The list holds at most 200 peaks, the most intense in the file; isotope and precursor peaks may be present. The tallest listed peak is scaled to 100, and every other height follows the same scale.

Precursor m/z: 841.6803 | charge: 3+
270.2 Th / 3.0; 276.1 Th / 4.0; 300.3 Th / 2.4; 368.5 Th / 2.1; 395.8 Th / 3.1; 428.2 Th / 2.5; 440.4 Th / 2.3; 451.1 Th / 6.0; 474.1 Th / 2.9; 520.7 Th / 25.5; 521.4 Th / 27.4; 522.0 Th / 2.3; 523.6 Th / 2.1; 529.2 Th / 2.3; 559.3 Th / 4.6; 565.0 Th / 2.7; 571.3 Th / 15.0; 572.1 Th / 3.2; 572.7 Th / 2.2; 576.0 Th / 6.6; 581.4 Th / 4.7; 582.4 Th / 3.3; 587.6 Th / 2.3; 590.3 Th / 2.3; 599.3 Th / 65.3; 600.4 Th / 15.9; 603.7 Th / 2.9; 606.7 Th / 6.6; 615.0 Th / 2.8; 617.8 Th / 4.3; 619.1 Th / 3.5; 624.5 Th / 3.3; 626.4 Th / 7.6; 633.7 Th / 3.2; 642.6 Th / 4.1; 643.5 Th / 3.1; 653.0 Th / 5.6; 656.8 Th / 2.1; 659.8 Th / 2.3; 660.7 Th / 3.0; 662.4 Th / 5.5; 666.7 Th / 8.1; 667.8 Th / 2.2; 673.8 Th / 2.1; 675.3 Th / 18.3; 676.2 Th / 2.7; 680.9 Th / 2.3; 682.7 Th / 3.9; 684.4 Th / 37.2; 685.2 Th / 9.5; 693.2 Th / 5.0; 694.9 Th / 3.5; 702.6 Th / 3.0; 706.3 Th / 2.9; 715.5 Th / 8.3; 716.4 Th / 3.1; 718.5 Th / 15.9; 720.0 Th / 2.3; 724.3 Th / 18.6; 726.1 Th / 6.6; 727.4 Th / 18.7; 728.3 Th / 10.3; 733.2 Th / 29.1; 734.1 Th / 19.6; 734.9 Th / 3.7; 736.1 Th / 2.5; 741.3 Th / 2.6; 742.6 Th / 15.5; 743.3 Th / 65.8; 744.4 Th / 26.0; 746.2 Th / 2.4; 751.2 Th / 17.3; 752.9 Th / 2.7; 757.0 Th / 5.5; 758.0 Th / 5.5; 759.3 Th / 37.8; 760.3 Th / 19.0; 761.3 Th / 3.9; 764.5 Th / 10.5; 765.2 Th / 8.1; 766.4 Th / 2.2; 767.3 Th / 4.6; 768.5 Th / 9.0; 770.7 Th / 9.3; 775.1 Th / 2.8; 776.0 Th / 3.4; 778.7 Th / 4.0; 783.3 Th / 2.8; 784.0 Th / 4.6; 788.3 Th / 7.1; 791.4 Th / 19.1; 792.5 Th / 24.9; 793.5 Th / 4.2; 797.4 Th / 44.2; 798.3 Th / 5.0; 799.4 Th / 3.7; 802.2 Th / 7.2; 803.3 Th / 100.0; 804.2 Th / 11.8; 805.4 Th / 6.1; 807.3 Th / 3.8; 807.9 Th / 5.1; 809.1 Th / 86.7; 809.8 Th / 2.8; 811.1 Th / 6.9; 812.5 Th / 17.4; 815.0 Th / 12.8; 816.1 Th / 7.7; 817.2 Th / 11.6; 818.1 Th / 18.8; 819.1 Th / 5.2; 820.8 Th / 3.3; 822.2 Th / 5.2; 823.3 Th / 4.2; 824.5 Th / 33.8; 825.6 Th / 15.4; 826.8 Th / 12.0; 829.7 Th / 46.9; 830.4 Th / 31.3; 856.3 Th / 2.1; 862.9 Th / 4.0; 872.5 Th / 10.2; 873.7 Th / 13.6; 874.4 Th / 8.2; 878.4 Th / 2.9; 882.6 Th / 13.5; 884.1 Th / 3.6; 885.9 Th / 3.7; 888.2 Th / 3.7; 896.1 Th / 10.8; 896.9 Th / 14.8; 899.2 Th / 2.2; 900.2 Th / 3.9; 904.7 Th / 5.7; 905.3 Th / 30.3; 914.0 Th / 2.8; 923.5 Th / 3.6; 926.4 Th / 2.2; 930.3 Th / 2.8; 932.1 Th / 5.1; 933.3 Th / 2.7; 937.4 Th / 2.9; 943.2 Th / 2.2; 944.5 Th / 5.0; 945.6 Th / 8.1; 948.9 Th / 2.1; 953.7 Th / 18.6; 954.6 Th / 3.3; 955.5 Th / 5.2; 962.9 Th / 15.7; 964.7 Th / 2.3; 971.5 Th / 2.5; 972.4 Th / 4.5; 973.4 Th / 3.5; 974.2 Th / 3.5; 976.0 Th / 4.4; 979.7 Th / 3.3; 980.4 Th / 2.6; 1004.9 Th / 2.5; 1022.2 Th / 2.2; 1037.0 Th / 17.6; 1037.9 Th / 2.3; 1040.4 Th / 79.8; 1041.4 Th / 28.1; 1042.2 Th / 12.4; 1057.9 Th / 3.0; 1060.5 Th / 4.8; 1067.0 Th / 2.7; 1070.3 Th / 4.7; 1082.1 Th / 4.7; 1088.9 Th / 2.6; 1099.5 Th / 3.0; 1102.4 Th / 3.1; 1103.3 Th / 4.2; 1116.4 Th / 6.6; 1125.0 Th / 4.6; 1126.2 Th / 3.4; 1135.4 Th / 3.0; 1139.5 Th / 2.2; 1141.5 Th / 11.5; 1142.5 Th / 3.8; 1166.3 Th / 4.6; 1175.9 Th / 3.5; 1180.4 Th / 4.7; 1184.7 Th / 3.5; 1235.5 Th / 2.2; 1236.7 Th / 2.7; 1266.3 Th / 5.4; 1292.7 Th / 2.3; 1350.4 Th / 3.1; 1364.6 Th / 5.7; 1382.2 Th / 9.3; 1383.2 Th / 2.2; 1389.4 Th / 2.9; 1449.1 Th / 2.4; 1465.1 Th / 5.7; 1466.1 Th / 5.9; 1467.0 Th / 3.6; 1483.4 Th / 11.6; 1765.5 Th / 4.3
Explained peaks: 276.1 [y2 +TR], 599.3 [y5 +PPE], 759.3 [y6 +C[Carbamidomethyl]], 872.5 [y7 +L], 1040.4 [y9 +PA], 520.7 [y9++], 1141.5 [y10 +T], 571.3 [y10++], 727.4 [y13++ +PSQ], 1037.0 [y18++], 451.1 [b4], 1070.3 [b9], 1483.4 [b13], 742.6 [b13++], 882.6 [b16++ +PAL], 962.9 [b17++ +C[Carbamidomethyl]], 972.4 [b9-H3PO4], 693.2 [b13-H3PO4++], 733.2 [b13-H2O++], 817.2 [b15-H2O++], 873.7 [b16-H2O++ or y16-H3PO4++], 809.1 [p-H3PO4+++], 600.4 [y5 iso1], 760.3 [y6 iso1], 973.4 [b9-H3PO4 iso1], 1041.4 [y9 iso1], 1142.5 [y10 iso1]
Best match: SS[Phospho]PVNNHSS[Phospho]PSQTPALC[Carbamidomethyl]PPETR (confidence 55%); or SS[Phospho]PVNNHS[Phospho]SPSQTPALC[Carbamidomethyl]PPETR (confidence 20%); or S[Phospho]SPVNNHSS[Phospho]PSQTPALC[Carbamidomethyl]PPETR (confidence 5%)
The site of the modification is ambiguous.
Protein's organism: Mus musculus

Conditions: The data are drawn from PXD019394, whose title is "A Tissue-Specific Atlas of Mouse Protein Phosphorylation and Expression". Organism(s): Mus musculus. The sample: run type: fraction series; material: testis; extract: phosphopeptides, SCX-IMAC enrichment; fraction: 4. Digestion enzyme: trypsin. Recorded with CID fragmentation (instrument: LTQ Orbitrap). Fragment tolerance: 0.5 m/z.